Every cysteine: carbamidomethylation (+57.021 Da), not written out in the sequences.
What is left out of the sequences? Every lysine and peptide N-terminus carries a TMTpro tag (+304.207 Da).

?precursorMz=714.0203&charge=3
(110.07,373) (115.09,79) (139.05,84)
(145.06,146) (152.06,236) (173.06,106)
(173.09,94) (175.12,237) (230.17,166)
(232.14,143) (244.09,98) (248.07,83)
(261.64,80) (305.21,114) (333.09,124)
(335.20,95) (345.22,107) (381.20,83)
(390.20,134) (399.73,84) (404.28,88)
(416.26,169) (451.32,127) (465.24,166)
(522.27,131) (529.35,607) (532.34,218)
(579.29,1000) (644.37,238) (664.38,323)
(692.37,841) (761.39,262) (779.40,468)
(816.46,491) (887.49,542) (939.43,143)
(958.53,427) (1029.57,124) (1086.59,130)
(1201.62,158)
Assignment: CGGLSCN(+0.98)GAAATADLALGR
Confidence: near certain
Lower-ranked matches: none close
Modifications: deamidation on N7; Elemental formula: C80[13C]7H147N25[15N]2O31S2; Calculated mass: 2139.0373 Da; Mass error: +0.8 ppm; Backbone bonds with an ion: 17 of 18; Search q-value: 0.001; Order not shown by the fragments: T12-A13
Annotation: 145.06 int. N(+0.98)G-CO; 173.06 int. N(+0.98)G; 173.09 int. AT; 175.12 y1; 232.14 y2; 244.09 int. N(+0.98)GA; 248.07 int. SC; 305.21 tag ion; 333.09 int. CN(+0.98)G; 345.22 y3; 399.73 y8-H2O 2+; 416.26 y4; 465.24 b1; 522.27 b2; 529.35 y5; 579.29 b3; 644.37 y6; 664.38 a4; 692.37 b4; 761.39 b5-H2O; 779.40 b5; 816.46 y8; 887.49 y9; 939.43 b6; 958.53 y10; 1029.57 y11; 1086.59 y12; 1201.62 y13

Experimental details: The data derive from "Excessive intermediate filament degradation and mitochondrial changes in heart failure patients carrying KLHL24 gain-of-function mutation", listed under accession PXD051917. The analysed material came from Homo sapiens. enzyme=trypsin. Measured on Orbitrap Exploris 480 (HCD).